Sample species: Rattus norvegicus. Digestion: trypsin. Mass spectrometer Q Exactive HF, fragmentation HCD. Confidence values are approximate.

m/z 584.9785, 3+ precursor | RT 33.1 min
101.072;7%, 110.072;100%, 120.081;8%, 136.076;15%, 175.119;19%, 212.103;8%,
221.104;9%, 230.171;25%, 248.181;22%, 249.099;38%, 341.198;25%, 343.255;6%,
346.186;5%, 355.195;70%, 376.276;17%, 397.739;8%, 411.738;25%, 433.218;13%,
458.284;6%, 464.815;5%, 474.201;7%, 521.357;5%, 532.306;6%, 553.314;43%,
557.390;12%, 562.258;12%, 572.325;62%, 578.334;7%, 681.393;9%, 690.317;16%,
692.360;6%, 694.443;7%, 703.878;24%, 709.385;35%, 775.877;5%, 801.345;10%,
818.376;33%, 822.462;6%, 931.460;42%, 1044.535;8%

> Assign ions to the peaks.
- y1 +R, 175.119
- y3 +GN, 346.186
- y4 +S, 433.218
- y5 +E, 562.258
- y6 +Q, 690.317
- y7 +Q, 818.376
- y8 +L, 931.460
- y9 +L, 1044.535
- b2 +[TMT6plex]-DL, 458.284
- b3 +N, 572.325
- b4 +H, 709.385
- b4(2+), 355.195
- b5 +L, 822.462
- b5(2+), 411.738
- b7(2+) +LQ, 532.306
- y7-17, 801.345
- b4-17, 692.360
- a4, 681.393
- immonium Q, 101.072
- immonium H, 110.072
- whole tag, 230.171

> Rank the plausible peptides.
[TMT6plex]-DLNHLLQQESGNR 98%

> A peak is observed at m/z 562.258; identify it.
m/z 562.258 is labelled y5, which refers to the last 5 residues (ESGNR), charge 1+.

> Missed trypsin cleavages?
Zero missed sites.

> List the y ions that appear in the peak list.
y1, y3, y4, y5, y6, y7, y8 and y9.

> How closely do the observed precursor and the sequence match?
theoretical_mz=584.9779; error=+1.1 ppm.